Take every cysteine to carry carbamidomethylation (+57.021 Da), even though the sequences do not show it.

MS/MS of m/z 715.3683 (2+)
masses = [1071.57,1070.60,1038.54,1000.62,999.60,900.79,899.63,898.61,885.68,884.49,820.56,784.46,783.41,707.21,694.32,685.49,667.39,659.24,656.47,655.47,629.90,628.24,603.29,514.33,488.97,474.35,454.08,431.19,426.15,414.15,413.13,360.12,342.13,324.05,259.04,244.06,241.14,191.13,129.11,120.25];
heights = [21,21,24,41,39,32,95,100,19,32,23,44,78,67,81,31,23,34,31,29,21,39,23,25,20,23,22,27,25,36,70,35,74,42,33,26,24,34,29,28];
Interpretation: [+43.0058]-AGSTATPAAGETKKP
Estimated probability: 80%
Next best: anything else, 20%
Neutral mass: 1428.722 Da
Matched peaks: b3-H2O 241.14, y2 244.06, b3 259.04, b4-H2O 342.13, b4 360.12, b5-H2O 413.13, b5 431.19, b6-H2O 514.33, y13^2 629.90, y6 659.24, precursor-NH3^2 707.21, y9 898.61, y10 999.60, y11 1070.60

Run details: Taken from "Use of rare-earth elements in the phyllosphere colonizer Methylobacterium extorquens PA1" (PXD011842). Source organism: Methylorubrum extorquens PA1. Recorded for this sample: strain: PA1; material: bacterial cells. For digestion, trypsin was used. Measured on Orbitrap Fusion (HCD). Fragments were measured at unit resolution, so match them within 0.5 m/z.